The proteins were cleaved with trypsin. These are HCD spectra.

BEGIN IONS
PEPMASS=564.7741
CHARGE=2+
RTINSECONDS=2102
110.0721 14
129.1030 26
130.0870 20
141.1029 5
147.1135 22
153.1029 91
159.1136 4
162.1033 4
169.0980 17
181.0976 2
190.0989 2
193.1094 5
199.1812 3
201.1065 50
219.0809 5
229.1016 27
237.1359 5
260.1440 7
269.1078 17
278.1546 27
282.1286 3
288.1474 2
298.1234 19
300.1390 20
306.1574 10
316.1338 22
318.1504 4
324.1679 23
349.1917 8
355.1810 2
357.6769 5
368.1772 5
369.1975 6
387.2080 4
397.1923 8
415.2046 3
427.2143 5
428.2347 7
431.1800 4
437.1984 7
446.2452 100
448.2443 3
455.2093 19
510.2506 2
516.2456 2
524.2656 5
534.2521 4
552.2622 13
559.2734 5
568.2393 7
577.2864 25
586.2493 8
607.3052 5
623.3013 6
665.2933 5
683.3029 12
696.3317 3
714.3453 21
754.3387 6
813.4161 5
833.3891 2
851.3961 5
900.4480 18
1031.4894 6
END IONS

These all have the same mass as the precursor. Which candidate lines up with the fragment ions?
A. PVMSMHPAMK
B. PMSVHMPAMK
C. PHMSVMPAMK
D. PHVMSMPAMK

Choice B (PMSVHMPAMK). Matched b and y ions per candidate: 11 for A, 17 for B, 10 for C and 10 for D.

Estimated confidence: 99%
Fragment ions: 110.07 immonium H, 129.10 y1-H2O, 130.09 y1-NH3, 141.10 PA-CO internal, 147.11 y1, 169.10 PA internal, 201.11 a2, 219.08 MS internal, 229.10 b2, 237.14 VH internal, 260.14 y2-H2O, 269.11 HM internal, 278.15 y2, 298.12 b3-H2O, 300.14 MPA internal, 306.16 SVH-H2O internal, 316.13 b3, 318.15 MSV internal, 324.17 SVH internal, 349.19 y3, 357.68 y6^2, 368.18 VHM internal, 387.21 a4, 397.19 b4-H2O, 415.20 b4, 428.23 y4-H2O, 431.18 MPAM internal, 437.20 HMPA internal, 446.25 y4, 455.21 MSVH internal, 516.25 y9^2, 524.27 a5, 534.25 b5-H2O, 552.26 b5, 577.29 y5, 665.29 b6-H2O, 683.30 b6, 714.35 y6, 813.42 y7, 833.39 b8-H2O, 851.40 b8, 900.45 y8, 1031.49 y9